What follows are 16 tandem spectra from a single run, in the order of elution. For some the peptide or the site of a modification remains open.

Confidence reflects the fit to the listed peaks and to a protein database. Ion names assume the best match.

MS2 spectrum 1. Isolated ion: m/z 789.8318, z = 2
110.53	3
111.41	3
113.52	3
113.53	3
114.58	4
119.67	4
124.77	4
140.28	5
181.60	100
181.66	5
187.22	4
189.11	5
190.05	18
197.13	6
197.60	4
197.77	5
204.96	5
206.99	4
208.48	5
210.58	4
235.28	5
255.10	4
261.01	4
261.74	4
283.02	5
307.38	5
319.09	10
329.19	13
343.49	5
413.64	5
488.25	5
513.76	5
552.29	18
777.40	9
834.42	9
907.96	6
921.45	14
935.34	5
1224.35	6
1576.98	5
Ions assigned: 329.19 is y3 +PGR, 190.05 is b1 +[+42.0106]-M[+15.9949], 319.09 is b2 +E, 552.29 is y6-H3PO4, 777.40 is y8-H3PO4, 834.42 is y9-H3PO4, 921.45 is y10-H3PO4, 255.10 is b2-CH4SO
Peptide: [+42.0106]-M[+15.9949]EIQSGPQPGS[+79.9663]PGR
Estimated confidence: 99%
Alternative assignments: none close
Modified residues: acetylation on the N-terminus, oxidation on M1 and phosphorylation on S11; Chemical formula: C61H100N19O26PS; Precursor error: -3.5 ppm; Matched intensity: 29%; Bond coverage: 3 of 13

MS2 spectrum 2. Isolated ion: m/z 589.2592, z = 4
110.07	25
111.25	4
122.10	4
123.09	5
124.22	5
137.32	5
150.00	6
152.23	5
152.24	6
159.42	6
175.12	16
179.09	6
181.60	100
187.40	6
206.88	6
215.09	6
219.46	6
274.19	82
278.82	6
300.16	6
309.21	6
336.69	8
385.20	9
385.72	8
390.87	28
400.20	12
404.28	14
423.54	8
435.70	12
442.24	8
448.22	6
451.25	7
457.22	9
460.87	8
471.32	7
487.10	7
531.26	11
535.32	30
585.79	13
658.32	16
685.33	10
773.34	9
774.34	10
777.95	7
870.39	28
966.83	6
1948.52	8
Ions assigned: 175.12 is y1 +R, 274.19 is y2 +V, 404.28 is b1 +[+304.2071]-V, 535.32 is b2 +M, 336.69 is b3^2 +H, 451.25 is b5^2 +TQ, 531.26 is b6^2 +C[+57.0215], 400.20 is b7^3 +H, 658.32 is y6-H3PO4, 773.34 is y7-H3PO4, 870.39 is y8-H3PO4, 435.70 is y8-H3PO4^2, 442.24 is b5-H2O^2, 110.07 is Imm-H
Peptide: [+304.2071]-VMHTQC[+57.0215]HSTPDS[+79.9663]AEDVR
Estimated confidence: 99%
Alternative assignments: none close
Modified residues: a TMTpro tag on the N-terminus, carbamidomethylation on C6 and phosphorylation on S12; Chemical formula: C86[13C]7H150N27[15N]2O36PS2; Precursor error: -3.2 ppm; Matched intensity: 45%; Bond coverage: 8 of 16

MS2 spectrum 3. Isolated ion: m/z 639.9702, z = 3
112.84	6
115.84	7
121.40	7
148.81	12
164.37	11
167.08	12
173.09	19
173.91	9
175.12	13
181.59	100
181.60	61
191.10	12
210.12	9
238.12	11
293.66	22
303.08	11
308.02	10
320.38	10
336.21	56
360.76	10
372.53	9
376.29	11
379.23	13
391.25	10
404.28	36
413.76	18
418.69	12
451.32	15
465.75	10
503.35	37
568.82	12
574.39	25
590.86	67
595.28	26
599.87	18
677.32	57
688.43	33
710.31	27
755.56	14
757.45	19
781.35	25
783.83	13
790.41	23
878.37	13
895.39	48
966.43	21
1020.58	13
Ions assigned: 175.12 is y1 +R, 595.28 is y4 +YQE, 710.31 is y5 +D, 781.35 is y6 +A, 895.39 is y7 +N, 966.43 is y8 +A, 404.28 is b1 +[+304.2071]-V, 503.35 is b2 +V, 574.39 is b3 +A, 688.43 is b4 +N, 878.37 is y7-NH3, 757.45 is b5-H3PO4, 376.29 is a1
Peptide: [+304.2071]-VVANS[+79.9663]PANADYQER
Estimated confidence: 99%
Alternative assignments: none close
Modified residues: a TMTpro tag on the N-terminus and phosphorylation on S5; Chemical formula: C72[13C]7H126N21[15N]2O30P; Precursor error: -3.5 ppm; Matched intensity: 32%; Bond coverage: 10 of 13

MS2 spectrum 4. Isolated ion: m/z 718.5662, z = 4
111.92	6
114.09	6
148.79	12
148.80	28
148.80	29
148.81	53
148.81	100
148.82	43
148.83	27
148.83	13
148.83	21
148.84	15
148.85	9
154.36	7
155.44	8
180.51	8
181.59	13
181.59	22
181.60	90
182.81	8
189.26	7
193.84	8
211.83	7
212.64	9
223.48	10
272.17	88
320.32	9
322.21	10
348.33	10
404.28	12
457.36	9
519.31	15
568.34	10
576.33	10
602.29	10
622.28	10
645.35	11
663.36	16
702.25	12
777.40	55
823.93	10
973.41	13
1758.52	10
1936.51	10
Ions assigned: 272.17 is y2 +PR, 973.41 is y8, 404.28 is b1 +[+304.2071]-V, 519.31 is b2 +D, 576.33 is b3 +G, 663.36 is b4 +S, 777.40 is b5 +N, 645.35 is b4-H2O, 702.25 is int(PPNT[+79.9663]PD)
Peptide: [+304.2071]-VDGSNLEGGSQQGPST[+79.9663]PPNT[+79.9663]PDPR
Estimated confidence: 55%
Alternative assignments: [+304.2071]-VDGSNLEGGSQQGPS[+79.9663]TPPNT[+79.9663]PDPR (prob. 20%); [+304.2071]-VDGSNLEGGS[+79.9663]QQGPSTPPNT[+79.9663]PDPR (prob. 10%)
The doubt is over which residue is modified.

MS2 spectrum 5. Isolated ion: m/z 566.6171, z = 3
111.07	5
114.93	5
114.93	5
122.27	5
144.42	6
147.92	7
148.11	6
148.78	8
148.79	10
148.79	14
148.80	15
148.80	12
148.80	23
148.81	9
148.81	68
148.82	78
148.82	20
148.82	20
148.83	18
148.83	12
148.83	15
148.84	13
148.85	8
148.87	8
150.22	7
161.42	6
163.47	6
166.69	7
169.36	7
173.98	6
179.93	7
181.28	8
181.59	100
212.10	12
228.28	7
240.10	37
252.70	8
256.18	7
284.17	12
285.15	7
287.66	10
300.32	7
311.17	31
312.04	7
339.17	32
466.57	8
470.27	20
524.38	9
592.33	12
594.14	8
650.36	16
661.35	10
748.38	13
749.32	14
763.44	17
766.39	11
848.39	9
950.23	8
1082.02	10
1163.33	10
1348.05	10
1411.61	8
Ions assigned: no ion series assigned
Peptide: no reliable match

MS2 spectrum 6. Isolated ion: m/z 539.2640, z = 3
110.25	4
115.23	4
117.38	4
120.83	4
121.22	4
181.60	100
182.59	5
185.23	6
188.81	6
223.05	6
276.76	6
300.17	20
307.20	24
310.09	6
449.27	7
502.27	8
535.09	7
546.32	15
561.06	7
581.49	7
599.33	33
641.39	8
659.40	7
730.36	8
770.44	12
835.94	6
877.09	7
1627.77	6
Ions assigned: 502.27 is y4, 599.33 is y5 +P, 300.17 is y5^2, 730.36 is y6 +M, 546.32 is b3-H3PO4, 659.40 is b4-H3PO4
Peptide: [+304.2071]-AS[+79.9663]TIEMPQQAR
Estimated confidence: 60%
Alternative assignments: [+304.2071]-AST[+79.9663]IEMPQQAR (prob. 40%)
The doubt is over which residue is modified.

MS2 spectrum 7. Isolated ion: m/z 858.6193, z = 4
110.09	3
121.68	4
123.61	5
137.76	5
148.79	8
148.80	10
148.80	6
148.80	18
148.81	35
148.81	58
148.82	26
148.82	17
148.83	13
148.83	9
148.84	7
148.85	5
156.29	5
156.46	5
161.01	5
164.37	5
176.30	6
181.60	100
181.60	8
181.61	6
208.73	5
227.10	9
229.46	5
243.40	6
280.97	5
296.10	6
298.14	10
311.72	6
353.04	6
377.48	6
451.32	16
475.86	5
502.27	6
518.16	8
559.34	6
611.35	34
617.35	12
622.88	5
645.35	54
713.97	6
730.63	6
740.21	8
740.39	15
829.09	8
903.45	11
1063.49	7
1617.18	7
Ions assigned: 451.32 is y1 +K[+304.2071], 611.35 is y2 +C[+57.0215], 740.39 is y3 +E, 903.45 is y4 +Y, 1063.49 is y5 +C[+57.0215], 645.35 is b4, 617.35 is a4, 298.14 is int(PEA)
Peptide: [+304.2071]-GGPEPPASSEM[+15.9949]DDNSLS[+79.9663]PEAC[+57.0215]YEC[+57.0215]K[+304.2071]
Estimated confidence: 45%
Alternative assignments: [+304.2071]-GGPEPPAS[+79.9663]SEM[+15.9949]DDNSLSPEAC[+57.0215]YEC[+57.0215]K[+304.2071] (prob. 20%); [+304.2071]-GGPEPPASS[+79.9663]EM[+15.9949]DDNSLSPEAC[+57.0215]YEC[+57.0215]K[+304.2071] (prob. 15%); [+304.2071]-GGPEPPASSEM[+15.9949]DDNS[+79.9663]LSPEAC[+57.0215]YEC[+57.0215]K[+304.2071] (prob. 10%)
The doubt is over which residue is modified.

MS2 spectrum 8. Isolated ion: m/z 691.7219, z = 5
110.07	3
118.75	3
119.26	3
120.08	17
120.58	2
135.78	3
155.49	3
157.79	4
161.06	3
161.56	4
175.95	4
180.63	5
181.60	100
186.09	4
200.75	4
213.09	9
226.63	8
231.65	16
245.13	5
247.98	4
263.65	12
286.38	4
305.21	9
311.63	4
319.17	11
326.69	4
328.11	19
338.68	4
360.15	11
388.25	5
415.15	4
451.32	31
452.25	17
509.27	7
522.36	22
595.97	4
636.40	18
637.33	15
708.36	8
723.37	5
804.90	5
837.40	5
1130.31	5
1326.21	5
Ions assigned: 451.32 is y1 +K[+304.2071], 522.36 is y2 +A, 636.40 is y3 +N, 452.25 is b1 +[+304.2071]-M[+15.9949], 509.27 is b2 +G, 637.33 is b3 +Q, 708.36 is b4 +A, 837.40 is b14-NH3^2, 328.11 is int(PDD), 360.15 is int(PFD), 110.07 is Imm-H, 120.08 is Imm-F, 305.21 is tag ion
Peptide: [+304.2071]-M[+15.9949]GQAGSTISNSHAQPFDFPDDS[+79.9663]QNAK[+304.2071]
Estimated confidence: 30%
Alternative assignments: [+304.2071]-M[+15.9949]GQAGS[+79.9663]TISNSHAQPFDFPDDSQNAK[+304.2071] (prob. 25%); [+304.2071]-M[+15.9949]GQAGSTISNS[+79.9663]HAQPFDFPDDSQNAK[+304.2071] (prob. 15%); [+304.2071]-M[+15.9949]GQAGSTIS[+79.9663]NSHAQPFDFPDDSQNAK[+304.2071] (prob. 10%)
The doubt is over which residue is modified.

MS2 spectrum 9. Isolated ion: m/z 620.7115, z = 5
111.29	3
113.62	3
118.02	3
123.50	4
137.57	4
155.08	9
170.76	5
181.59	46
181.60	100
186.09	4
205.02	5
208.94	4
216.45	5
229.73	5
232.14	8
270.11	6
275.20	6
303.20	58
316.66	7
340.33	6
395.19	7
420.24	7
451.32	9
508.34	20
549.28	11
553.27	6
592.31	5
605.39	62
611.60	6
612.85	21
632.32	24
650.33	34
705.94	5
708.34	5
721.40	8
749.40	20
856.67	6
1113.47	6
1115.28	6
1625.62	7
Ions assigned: 451.32 is y1 +K[+304.2071], 508.34 is y2 +G, 605.39 is y3 +P, 303.20 is y3^2, 420.24 is b1 +[+304.2071]-D, 549.28 is b2 +E, 650.33 is b3 +T, 749.40 is b4 +V, 612.85 is y10-H3PO4^2, 632.32 is b3-H2O, 721.40 is a4, 155.08 is int(PG), 186.09 is int(QG), 270.11 is int(DPG)
Peptide: [+304.2071]-DETVGTTDLQQGIDPGAVS[+79.9663]PEPGK[+304.2071]
Estimated confidence: 75%
Alternative assignments: [+304.2071]-DETVGT[+79.9663]TDLQQGIDPGAVSPEPGK[+304.2071] (prob. 10%); [+304.2071]-DETVGTT[+79.9663]DLQQGIDPGAVSPEPGK[+304.2071] (prob. 5%)
The doubt is over which residue is modified.

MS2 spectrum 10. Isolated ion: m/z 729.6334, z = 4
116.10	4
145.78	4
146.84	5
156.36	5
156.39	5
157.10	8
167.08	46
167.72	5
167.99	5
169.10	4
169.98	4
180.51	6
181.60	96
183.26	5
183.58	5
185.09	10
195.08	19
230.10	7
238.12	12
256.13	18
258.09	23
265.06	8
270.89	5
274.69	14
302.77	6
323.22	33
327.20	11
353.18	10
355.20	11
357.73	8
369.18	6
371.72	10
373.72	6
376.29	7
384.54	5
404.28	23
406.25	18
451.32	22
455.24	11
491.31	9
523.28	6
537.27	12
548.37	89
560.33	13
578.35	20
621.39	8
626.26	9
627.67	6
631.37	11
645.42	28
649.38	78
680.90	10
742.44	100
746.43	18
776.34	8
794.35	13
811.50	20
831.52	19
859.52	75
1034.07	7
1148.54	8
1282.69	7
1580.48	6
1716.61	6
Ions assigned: 451.32 is y1 +K[+304.2071], 548.37 is y2 +P, 274.69 is y2^2, 645.42 is y3 +P, 323.22 is y3^2, 455.24 is y5^2 +PS[+79.9663], 404.28 is b1 +[+304.2071]-V, 491.31 is b2 +S, 578.35 is b3 +S, 649.38 is b4 +A, 746.43 is b5 +P, 859.52 is b6 +I, 357.73 is y4-H3PO4^2, 811.50 is y5-H3PO4, 406.25 is y5-H3PO4^2, 560.33 is b3-H2O, 631.37 is b4-H2O, 376.29 is a1, 621.39 is a4, 831.52 is a6, 157.10 is int(PS-CO), 167.08 is int(PS-H2O), 169.10 is int(AP), 185.09 is int(PS), 230.10 is int(PC[+57.0215]-CO), 238.12 is int(SAP-H2O), 256.13 is int(SAP), 258.09 is int(PC[+57.0215]), 265.06 is int(PS[+79.9663]), 353.18 is int(PSPA), 355.20 is int(PSAV), 369.18 is int(PSPS), 523.28 is int(PAPSAV), 537.27 is int(PSPSPA), 626.26 is int(PC[+57.0215]PSPS)
Peptide: [+304.2071]-VSSAPIPC[+57.0215]PSPSPAPSAVPS[+79.9663]PPK[+304.2071]
Estimated confidence: 99%
Alternative assignments: none close
Modified residues: a TMTpro tag on the N-terminus, carbamidomethylation on C8, phosphorylation on S20 and a TMTpro tag on K23; Chemical formula: C115[13C]14H210N27[15N]4O40PS; Precursor error: -4.0 ppm; Matched intensity: 65%; Bond coverage: 10 of 22

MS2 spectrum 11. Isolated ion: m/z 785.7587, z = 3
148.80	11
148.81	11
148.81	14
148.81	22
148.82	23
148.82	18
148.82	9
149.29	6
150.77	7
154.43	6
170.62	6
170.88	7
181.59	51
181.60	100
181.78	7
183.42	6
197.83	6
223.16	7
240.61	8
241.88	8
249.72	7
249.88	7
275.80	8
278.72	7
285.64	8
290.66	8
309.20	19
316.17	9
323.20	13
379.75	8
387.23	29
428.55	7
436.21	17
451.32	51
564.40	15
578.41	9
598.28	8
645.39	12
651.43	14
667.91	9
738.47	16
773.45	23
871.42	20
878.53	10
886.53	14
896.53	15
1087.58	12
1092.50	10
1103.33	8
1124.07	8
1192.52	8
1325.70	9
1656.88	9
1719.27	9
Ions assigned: 451.32 is y1 +K[+304.2071], 564.40 is y2 +L, 651.43 is y3 +S, 738.47 is y4 +S, 896.53 is y6 +GT, 871.42 is b5, 878.53 is y6-H2O, 645.39 is b4-H3PO4, 773.45 is b5-H3PO4, 886.53 is b6-H3PO4
Peptide: [+304.2071]-TGS[+79.9663]LQLSSTSIGTSSLK[+304.2071]
Estimated confidence: 70%
Alternative assignments: [+304.2071]-T[+79.9663]GSLQLSSTSIGTSSLK[+304.2071] (prob. 30%)
The doubt is over which residue is modified.

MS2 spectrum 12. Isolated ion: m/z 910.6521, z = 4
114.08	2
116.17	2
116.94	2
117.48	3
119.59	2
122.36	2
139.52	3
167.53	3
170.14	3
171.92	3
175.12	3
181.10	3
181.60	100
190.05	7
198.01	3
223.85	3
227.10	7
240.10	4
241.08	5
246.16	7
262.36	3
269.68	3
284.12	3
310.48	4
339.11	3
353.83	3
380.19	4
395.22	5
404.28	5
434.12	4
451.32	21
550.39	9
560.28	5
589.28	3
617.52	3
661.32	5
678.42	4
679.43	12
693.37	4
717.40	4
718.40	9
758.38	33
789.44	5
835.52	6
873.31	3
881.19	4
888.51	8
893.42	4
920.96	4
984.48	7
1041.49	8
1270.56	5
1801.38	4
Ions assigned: 175.12 is y1 +R, 246.16 is y2 +A, 560.28 is y5 +QGE, 661.32 is y6 +T, 758.38 is y7 +P, 984.48 is y9 +PE, 1041.49 is y10 +G, 190.05 is b1 +[+42.0106]-M[+15.9949], 434.12 is b3 +ED, 893.42 is b15^2, 284.12 is int(PDA)
Peptide: [+42.0106]-M[+15.9949]EDVTLHIVERPYSGFPDAS[+79.9663]SEGPEPTQGEAR
Estimated confidence: 40%
Alternative assignments: [+42.0106]-M[+15.9949]EDVTLHIVERPYSGFPDASS[+79.9663]EGPEPTQGEAR (prob. 35%); [+42.0106]-M[+15.9949]EDVT[+79.9663]LHIVERPYSGFPDASSEGPEPTQGEAR (prob. 5%); [+42.0106]-M[+15.9949]EDVTLHIVERPYS[+79.9663]GFPDASSEGPEPTQGEAR (prob. 5%)
The doubt is over which residue is modified.

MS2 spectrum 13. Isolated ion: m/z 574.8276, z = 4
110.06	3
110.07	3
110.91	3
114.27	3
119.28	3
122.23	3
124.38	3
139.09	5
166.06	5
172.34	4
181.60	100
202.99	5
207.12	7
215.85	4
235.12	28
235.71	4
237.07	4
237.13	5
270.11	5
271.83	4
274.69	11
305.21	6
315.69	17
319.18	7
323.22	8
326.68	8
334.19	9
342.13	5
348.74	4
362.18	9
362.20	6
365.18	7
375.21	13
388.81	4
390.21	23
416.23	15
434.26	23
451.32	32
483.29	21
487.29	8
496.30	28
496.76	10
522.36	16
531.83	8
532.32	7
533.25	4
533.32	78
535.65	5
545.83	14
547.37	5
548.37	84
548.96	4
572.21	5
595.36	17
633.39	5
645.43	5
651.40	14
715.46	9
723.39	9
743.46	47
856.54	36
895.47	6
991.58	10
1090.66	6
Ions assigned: 451.32 is y1 +K[+304.2071], 548.37 is y2 +P, 274.69 is y2^2, 645.43 is y3 +P, 323.22 is y3^2, 434.26 is b1 +[+304.2071]-E, 533.32 is b2 +V, 743.46 is b4 +PL, 856.54 is b5 +L, 1090.66 is b7 +PH, 545.83 is b7^2, 595.36 is b8^2 +V, 496.76 is y6-H2O^2, 715.46 is a4, 207.12 is int(PH-CO), 235.12 is int(PH), 237.13 is int(HV), 334.19 is int(PHV), 110.07 is Imm-H, 305.21 is tag ion
Peptide: [+304.2071]-EVPLLPHVPPTS[+79.9663]PPK[+304.2071]
Estimated confidence: 85%
Alternative assignments: [+304.2071]-EVPLLPHVPPT[+79.9663]SPPK[+304.2071] (prob. 10%)
The doubt is over which residue is modified.
Modified residues: a TMTpro tag on the N-terminus, phosphorylation on S12 and a TMTpro tag on K15; Chemical formula: C92[13C]14H173N20[15N]4O29P; Precursor error: -3.3 ppm; Matched intensity: 50%; Bond coverage: 9 of 14

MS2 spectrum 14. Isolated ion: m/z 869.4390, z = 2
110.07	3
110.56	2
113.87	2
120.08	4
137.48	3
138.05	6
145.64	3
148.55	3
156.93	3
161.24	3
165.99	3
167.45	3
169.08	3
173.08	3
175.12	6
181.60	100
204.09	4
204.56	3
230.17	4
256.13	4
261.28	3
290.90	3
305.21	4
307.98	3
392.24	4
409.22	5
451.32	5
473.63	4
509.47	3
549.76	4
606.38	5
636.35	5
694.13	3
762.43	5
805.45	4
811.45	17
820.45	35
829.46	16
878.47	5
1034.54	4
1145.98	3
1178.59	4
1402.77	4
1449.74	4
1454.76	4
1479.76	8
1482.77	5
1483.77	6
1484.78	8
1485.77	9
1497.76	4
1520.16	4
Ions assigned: 175.12 is y1 +R, 409.22 is y3 +FS, 636.35 is y5 +NI, 878.47 is y7 +LE, 392.24 is b1 +[+304.2071]-S, 606.38 is b3 +LT, 762.43 is b5-H3PO4, 820.45 is parent-H3PO4^2, 120.08 is Imm-F, 305.21 is tag ion
Peptide: [+304.2071]-SLTSS[+79.9663]LENIFSR
Estimated confidence: 55%
Alternative assignments: [+304.2071]-SLTS[+79.9663]SLENIFSR (prob. 40%)
The doubt is over which residue is modified.

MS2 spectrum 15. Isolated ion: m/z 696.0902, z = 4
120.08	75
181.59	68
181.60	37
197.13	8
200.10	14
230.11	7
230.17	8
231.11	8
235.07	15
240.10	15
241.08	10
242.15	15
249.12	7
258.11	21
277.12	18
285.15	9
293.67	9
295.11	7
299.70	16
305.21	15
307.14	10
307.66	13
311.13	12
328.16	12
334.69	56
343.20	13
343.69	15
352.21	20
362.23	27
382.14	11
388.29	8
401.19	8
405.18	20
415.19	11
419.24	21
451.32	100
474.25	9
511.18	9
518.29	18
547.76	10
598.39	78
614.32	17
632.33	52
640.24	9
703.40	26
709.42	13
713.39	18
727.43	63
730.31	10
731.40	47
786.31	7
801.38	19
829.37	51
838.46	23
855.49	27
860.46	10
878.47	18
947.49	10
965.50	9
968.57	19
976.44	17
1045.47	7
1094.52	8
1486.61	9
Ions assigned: 451.32 is y1 +K[+304.2071], 598.39 is y2 +F, 299.70 is y2^2, 727.43 is y3 +E, 855.49 is y4 +Q, 968.57 is y5 +I, 362.23 is b1 +[+304.2071]-G, 730.31 is b4 +SS[+79.9663]N, 829.37 is b5 +V, 976.44 is b6 +F, 1486.61 is b10, 709.42 is y3-H2O, 838.46 is y4-NH3, 419.24 is y4-H2O^2, 518.29 is b3-H3PO4, 632.33 is b4-H3PO4, 731.40 is b5-H3PO4, 878.47 is b6-H3PO4, 965.50 is b7-H3PO4, 1045.47 is b7-H2O, 801.38 is a5, 200.10 is int(QA), 230.11 is int(EQ-CO), 235.07 is int(SM[+15.9949]), 240.10 is int(EQ-H2O), 242.15 is int(QI), 249.12 is int(FE-CO), 258.11 is int(EQ), 277.12 is int(FE), 295.11 is int(M[+15.9949]F), 328.16 is int(QAQ), 382.14 is int(FSM[+15.9949]), 405.18 is int(FEQ), 511.18 is int(SM[+15.9949]FE), 120.08 is Imm-F, 305.21 is tag ion
Peptide: [+304.2071]-GSS[+79.9663]NVFSM[+15.9949]FEQAQIQEFK[+304.2071]
Estimated confidence: 60%
Alternative assignments: [+304.2071]-GS[+79.9663]SNVFSM[+15.9949]FEQAQIQEFK[+304.2071] (prob. 40%)
The doubt is over which residue is modified.

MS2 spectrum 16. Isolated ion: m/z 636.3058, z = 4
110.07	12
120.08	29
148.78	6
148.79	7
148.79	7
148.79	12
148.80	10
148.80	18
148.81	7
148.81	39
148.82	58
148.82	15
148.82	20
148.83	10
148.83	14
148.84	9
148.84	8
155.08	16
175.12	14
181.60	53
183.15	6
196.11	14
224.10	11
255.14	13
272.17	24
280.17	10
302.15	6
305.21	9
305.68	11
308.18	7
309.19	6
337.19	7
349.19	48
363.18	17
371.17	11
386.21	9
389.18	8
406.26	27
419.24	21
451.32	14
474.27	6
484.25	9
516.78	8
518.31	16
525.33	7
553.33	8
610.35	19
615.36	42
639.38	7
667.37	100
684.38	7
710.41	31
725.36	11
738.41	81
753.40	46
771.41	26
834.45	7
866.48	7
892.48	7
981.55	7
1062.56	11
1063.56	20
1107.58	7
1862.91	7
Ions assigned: 175.12 is y1 +R, 272.17 is y2 +P, 419.24 is y3 +F, 518.31 is y4 +V, 615.36 is y5 +P, 308.18 is y5^2, 406.26 is b1 +[+304.2071]-T, 553.33 is b2 +F, 610.35 is b3 +G, 667.37 is b4 +G, 738.41 is b5 +A, 892.48 is b7 +PG, 255.14 is y2-NH3, 684.38 is y6-H3PO4, 771.41 is y7-H3PO4, 386.21 is y7-H3PO4^2, 981.55 is y9-H3PO4, 525.33 is a2, 639.38 is a4, 710.41 is a5, 155.08 is int(PG), 302.15 is int(PGF), 389.18 is int(PGFS), 120.08 is Imm-F, 305.21 is tag ion
Peptide: [+304.2071]-TFGGAPGFSLGS[+79.9663]PLSS[+79.9663]PVFPR
Estimated confidence: 70%
Alternative assignments: [+304.2071]-TFGGAPGFS[+79.9663]LGSPLSS[+79.9663]PVFPR (prob. 25%)
The doubt is over which residue is modified.

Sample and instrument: Organism of origin: Mus musculus. Urea lysis, reduction/alkylation, Lys-C/trypsin digestion, TMT16plex (heart, kidney) or TMT11plex (liver) labelling with pooled reference channel, Fe-NTA phosphopeptide enrichment; nanoLC on Orbitrap Eclipse/Lumos, SPS-MS3, FAIMS. The proteins had been digested by trypsin. These are HCD spectra.